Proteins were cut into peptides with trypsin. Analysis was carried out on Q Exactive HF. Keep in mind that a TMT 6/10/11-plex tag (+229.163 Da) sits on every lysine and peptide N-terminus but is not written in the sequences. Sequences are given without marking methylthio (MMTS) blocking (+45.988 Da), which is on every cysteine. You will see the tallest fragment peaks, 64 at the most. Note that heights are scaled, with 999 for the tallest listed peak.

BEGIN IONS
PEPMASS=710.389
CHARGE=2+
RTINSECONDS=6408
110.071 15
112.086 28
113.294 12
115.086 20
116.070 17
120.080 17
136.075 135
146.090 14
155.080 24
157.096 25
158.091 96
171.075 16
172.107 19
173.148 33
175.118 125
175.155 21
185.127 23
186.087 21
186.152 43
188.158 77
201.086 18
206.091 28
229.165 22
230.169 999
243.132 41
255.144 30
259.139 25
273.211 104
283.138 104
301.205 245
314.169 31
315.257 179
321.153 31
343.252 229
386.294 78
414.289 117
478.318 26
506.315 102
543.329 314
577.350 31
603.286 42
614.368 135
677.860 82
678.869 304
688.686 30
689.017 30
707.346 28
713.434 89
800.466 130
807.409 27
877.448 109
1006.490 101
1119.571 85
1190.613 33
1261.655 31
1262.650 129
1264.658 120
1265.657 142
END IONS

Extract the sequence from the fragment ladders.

Precursor m/z 710.389 at 2+ works out to 1418.763 Da neutral mass.

The y series is read from the C-terminus and starts from water plus a proton (19.018):
y1 175.118: +156.100 = R
y? 707.346: +532.228 = a stretch that the mass alone does not identify
y? 877.448: +170.102 = a mass that would fit A + V, or G + L/I
y? 1006.490: +129.042 = E
y? 1119.571: +113.081 = L/I
Mass difference, last y ion to MH+: 300.20 = A with the terminal +229.16

b series, read from the N-terminus, starting from a proton (1.007):
b1 301.205: +300.198 = A with the terminal +229.16
b2 414.289: +113.084 = L/I
b3 543.329: +129.040 = E
b4 614.368: +71.039 = A
b5 713.434: +99.066 = V
b6 800.466: +87.032 = S

From b 800.466, y 175.118 and the neutral mass: 445.19 = a stretch that the mass alone does not identify

Reading, N- to C-terminus: ALEAVS[gap 445.19]R (unresolved stretches are given as masses). Leu and Ile weigh the same, so both are written L.

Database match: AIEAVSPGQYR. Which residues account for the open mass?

PGQY weighs 445.196, for the gap of 445.19.
Whole peptide: calculated 1418.772 Da, measured 1418.763.

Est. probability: 0.99
Assigned peaks:
imm(R-NH3): 112.086
imm(Y): 136.075
y1-NH3: 158.091
y1: 175.118
cleaved tag: 230.169
a1: 273.211
int PGQ: 283.138
b1: 301.205
int IEA: 314.169
y2-NH3: 321.153
a2: 386.294
b2: 414.289
b3: 543.329
y5-NH3: 603.286
b4: 614.368
y6: 707.346
b5: 713.434
b6: 800.466
y8: 877.448
y9: 1006.490
y10: 1119.571